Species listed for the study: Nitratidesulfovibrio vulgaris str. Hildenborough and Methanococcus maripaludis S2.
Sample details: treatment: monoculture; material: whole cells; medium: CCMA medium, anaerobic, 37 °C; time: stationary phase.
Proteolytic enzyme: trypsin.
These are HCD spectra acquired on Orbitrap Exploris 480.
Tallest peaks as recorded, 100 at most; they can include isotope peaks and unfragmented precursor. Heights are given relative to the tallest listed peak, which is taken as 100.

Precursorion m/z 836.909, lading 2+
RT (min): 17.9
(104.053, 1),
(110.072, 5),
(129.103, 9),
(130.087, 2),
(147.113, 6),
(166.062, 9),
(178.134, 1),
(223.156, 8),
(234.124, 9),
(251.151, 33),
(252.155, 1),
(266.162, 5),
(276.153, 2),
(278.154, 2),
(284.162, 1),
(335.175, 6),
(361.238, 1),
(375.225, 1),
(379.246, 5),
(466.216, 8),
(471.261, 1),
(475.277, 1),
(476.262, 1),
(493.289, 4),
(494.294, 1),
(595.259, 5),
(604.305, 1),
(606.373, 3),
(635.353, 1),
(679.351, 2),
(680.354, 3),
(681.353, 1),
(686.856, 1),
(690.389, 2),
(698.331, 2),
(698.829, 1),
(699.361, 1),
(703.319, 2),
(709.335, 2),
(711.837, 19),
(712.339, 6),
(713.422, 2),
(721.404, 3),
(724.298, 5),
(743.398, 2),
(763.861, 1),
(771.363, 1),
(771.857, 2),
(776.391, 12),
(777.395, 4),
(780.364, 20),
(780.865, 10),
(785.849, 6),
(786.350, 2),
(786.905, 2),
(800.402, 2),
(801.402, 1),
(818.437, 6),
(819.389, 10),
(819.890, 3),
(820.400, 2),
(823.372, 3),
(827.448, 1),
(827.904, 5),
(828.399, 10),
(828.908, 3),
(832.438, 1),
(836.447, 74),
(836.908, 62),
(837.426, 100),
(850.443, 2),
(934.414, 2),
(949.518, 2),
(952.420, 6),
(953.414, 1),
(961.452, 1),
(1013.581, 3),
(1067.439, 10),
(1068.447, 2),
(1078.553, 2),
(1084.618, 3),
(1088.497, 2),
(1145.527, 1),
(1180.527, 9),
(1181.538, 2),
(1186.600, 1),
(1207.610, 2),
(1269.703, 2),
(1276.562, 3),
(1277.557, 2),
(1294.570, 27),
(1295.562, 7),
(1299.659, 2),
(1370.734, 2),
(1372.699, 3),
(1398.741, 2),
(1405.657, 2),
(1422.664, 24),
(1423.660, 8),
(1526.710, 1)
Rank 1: LHKNLDEVEEMGMK
Confidence: 99%
Modifications: none; Elemental formula: C70H117N19O24S2; Monoisotopic mass: 1671.7960 Da; Share of listed intensity explained: 56%; Backbone bonds with an ion: 13 of 13; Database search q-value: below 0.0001; Protein match: 2-oxosuberate synthase, first step (aksA, Q6M0W5); Taxon: Methanococcus maripaludis; Observed mass: 1671.803 Da
Peaks accounted for: 104.053 immonium M; 110.072 immonium H; 129.103 y1-H2O; 130.087 y1-NH3; 147.113 y1; 223.156 a2; 251.151 b2; 252.155 b2 isotope; 266.162 int. HK; 278.154 y2; 335.175 y3; 361.238 b3-H2O; 379.246 b3; 466.216 y4; 471.261 int. KNLD; 475.277 b4-H2O; 476.262 b4-NH3; 493.289 b4; 494.294 b4 isotope; 595.259 y5; 604.305 b10++; 606.373 b5; 698.331 b12++; 698.829 b12++ isotope; 703.319 y12-NH3++; 711.837 y12++; 712.339 y12++ isotope; 721.404 b6; 724.298 y6; 763.861 b13++; 771.363 y13-H2O++; 771.857 y13-NH3++; 780.364 y13++; 780.865 y13++ isotope; 823.372 y7; 827.904 precursor-H2O++; 828.399 precursor-NH3++; 828.908 precursor-NH3++ isotope; 832.438 b7-H2O; 836.908 precursor++; 850.443 b7; 949.518 b8; 952.420 y8; 1067.439 y9; 1068.447 y9 isotope; 1078.553 b9; 1180.527 y10; 1181.538 y10 isotope; 1207.610 b10; 1276.562 y11-H2O; 1277.557 y11-H2O isotope; 1294.570 y11; 1295.562 y11 isotope; 1422.664 y12; 1423.660 y12 isotope; 1526.710 b13